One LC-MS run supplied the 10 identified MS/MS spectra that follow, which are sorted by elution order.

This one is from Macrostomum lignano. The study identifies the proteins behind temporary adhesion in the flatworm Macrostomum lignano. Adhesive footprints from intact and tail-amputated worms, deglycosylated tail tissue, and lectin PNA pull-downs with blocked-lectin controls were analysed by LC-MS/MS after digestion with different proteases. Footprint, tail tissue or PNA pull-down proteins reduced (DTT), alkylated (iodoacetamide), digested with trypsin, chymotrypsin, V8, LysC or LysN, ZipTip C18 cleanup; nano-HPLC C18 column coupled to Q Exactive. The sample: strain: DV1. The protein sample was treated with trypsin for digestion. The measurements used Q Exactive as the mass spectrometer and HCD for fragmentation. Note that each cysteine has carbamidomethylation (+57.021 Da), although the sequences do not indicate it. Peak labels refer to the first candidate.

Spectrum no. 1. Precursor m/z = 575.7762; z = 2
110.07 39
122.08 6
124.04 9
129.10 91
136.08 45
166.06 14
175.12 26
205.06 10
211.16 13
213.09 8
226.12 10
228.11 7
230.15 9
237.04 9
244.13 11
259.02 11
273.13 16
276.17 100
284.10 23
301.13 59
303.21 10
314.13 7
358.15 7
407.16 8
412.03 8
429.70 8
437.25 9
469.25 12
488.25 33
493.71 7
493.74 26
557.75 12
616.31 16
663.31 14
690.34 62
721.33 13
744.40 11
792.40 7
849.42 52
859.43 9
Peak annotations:
ion	m/z
y1	175.12
y2	276.17
y4	488.25
y5	616.31
y6	744.40
y7	859.43
b4	407.16
b6	663.31
int PDT	314.13
Y immonium	136.08
Best candidate: AGYDKQPDTR (0.99)

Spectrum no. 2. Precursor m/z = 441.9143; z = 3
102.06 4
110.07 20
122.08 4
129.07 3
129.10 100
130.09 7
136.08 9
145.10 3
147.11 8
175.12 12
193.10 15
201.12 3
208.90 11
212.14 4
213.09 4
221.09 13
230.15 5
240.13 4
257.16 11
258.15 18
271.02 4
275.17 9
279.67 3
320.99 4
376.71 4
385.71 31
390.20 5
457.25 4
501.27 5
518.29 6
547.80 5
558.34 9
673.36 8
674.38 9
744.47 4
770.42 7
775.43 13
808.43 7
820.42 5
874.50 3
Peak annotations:
ion	m/z
y1	147.11
y2	275.17
y3	390.20
y4	518.29
y6	674.38
y7	775.43
y8	874.50
y10^2	547.80
b2	230.15
y1-H2O	129.10
y1-NH3	130.09
y2-H2O	257.16
y2-NH3	258.15
y4-NH3	501.27
b2-H2O	212.14
Y immonium	136.08
Best candidate: TKGYVTGVKDQK (0.99)

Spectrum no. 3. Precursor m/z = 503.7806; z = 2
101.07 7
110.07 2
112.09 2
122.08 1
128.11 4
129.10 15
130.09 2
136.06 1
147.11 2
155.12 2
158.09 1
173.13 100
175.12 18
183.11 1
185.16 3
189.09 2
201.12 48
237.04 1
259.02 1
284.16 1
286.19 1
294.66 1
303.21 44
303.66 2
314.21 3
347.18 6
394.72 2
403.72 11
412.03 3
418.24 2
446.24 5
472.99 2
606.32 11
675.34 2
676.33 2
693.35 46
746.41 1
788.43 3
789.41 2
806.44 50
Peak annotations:
ion	m/z
y1	175.12
y2	303.21
y3	418.24
y5	606.32
y5^2	303.66
y6	693.35
y6^2	347.18
y7	806.44
y7^2	403.72
b2	201.12
b3	314.21
y1-NH3	158.09
y2-NH3	286.19
y5-H2O^2	294.66
y6-H2O	675.34
y6-NH3	676.33
y7-H2O	788.43
y7-NH3	789.41
y7-H2O^2	394.72
b2-H2O	183.11
a2	173.13
int ST	189.09
R-NH3 immonium	112.09
Best candidate: TVISTSDKR (0.99)

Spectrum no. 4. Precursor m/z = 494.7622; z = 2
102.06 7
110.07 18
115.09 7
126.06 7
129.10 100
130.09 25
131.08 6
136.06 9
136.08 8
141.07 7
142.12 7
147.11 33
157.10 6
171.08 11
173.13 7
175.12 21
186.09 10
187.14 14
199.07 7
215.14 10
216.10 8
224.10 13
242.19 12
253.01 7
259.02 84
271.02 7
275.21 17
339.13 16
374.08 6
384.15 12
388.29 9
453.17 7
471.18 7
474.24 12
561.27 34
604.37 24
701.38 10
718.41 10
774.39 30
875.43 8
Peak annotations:
ion	m/z
y1	175.12
y6	474.24
y7	561.27
y10	774.39
y11	875.43
b2	215.14
a2	187.14
Best candidate: LTGGVSGGAGGR (0.90)

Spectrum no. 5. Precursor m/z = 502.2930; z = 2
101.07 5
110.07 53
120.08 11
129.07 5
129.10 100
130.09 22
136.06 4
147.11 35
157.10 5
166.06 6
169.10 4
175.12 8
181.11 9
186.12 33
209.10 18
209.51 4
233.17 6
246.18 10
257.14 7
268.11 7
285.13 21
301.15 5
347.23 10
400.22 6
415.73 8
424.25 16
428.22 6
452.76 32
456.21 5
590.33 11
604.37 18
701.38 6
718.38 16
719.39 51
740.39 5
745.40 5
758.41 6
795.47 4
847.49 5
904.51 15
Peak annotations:
ion	m/z
y1	147.11
y2	246.18
y3	347.23
y6	604.37
y7	719.39
y8	847.49
y8^2	424.25
y9	904.51
y9^2	452.76
b2	157.10
b4	400.22
b8	758.41
y1-NH3	130.09
y7-H2O	701.38
y8-NH3^2	415.73
b8-H2O	740.39
a2	129.10
int GK	186.12
int GKD	301.15
Best candidate: VGKDGSITVK (0.99)

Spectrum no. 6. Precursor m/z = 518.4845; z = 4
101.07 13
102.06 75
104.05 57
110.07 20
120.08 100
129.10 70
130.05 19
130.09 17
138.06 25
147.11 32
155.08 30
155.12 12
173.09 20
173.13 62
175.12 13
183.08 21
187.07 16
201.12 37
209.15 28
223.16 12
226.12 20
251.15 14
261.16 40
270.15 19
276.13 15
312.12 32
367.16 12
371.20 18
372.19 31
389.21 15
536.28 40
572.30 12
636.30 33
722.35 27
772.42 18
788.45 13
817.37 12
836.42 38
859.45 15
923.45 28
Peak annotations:
ion	m/z
y1	147.11
y2	261.16
y3	389.21
y4	536.28
y6	722.35
y1-H2O	129.10
y1-NH3	130.09
y3-H2O	371.20
y3-NH3	372.19
b2-H2O	183.08
b3-H2O	312.12
a1	102.06
a2	173.09
int GE	187.07
int FQ	276.13
Q immonium	101.07
M immonium	104.05
F immonium	120.08
Best candidate: EAEMNKKEEEMGEFQNK (0.90)

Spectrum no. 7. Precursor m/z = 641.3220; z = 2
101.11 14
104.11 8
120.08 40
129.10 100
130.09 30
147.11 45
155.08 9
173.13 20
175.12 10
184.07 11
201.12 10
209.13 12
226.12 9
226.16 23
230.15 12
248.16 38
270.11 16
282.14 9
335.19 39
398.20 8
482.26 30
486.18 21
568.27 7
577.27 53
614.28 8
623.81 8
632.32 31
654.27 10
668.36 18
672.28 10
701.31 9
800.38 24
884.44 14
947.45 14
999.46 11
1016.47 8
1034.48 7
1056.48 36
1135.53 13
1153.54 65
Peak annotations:
ion	m/z
y1	147.11
y2	248.16
y3	335.19
y4	482.26
y6	668.36
y8	884.44
y9	999.46
y10	1056.48
y11	1153.54
y11^2	577.27
b2	226.16
b4	398.20
b6	614.28
b7	701.31
b8	800.38
b9	947.45
b10	1034.48
b11	1135.53
b11^2	568.27
y1-H2O	129.10
y1-NH3	130.09
y2-H2O	230.15
b2-NH3	209.13
b10-H2O	1016.47
a1	101.11
prec-H2O^2	632.32
int PG	155.08
int PGD	270.11
int PGDTD	486.18
F immonium	120.08
Best candidate: KPGDTDSVFSTK (0.99)

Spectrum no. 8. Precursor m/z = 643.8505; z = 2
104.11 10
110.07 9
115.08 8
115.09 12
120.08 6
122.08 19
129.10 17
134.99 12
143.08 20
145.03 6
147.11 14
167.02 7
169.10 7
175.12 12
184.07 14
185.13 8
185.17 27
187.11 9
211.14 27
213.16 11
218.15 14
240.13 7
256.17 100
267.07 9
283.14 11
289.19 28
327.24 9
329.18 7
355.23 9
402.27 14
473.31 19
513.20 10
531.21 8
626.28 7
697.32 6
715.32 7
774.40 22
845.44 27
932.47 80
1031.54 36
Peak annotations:
ion	m/z
y1	147.11
y2	218.15
y3	289.19
y4	402.27
y5	473.31
y8	774.40
y9	845.44
y10	932.47
y11	1031.54
b2	143.08
b3	256.17
b4	355.23
y1-H2O	129.10
a2	115.09
a4	327.24
int VS-H2O	169.10
int AI	185.13
int IV-CO	185.17
int VS	187.11
int IV	213.16
Best candidate: AAIVSAEGDALAAK (0.99)

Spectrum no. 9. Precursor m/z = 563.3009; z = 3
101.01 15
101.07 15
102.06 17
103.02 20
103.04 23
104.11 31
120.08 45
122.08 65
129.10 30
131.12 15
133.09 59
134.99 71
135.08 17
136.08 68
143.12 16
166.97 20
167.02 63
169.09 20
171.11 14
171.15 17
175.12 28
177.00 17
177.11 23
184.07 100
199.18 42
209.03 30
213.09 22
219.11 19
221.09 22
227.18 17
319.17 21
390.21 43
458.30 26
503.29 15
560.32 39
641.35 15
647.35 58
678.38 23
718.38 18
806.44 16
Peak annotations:
ion	m/z
y1	175.12
y3	319.17
y4	390.21
y5	503.29
y6	560.32
y7	647.35
y8	718.38
b2	227.18
b6	641.35
a2	199.18
E immonium	102.06
Best candidate: LLEDVAVETASGLASGR (0.99)

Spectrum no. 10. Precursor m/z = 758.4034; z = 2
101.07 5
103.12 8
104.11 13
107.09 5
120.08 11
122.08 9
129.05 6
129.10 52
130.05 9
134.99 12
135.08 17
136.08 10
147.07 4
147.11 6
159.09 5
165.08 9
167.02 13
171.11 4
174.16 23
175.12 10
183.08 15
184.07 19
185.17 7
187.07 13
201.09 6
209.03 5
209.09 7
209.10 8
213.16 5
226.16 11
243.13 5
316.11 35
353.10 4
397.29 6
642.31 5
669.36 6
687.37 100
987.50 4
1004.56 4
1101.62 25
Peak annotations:
ion	m/z
y1	147.11
y9	1004.56
y10	1101.62
b1	130.05
b2	201.09
b3	316.11
y1-H2O	129.10
b2-H2O	183.08
Q immonium	101.07
Best candidate: (ac)-SADVPTVEQLSSLK (0.90)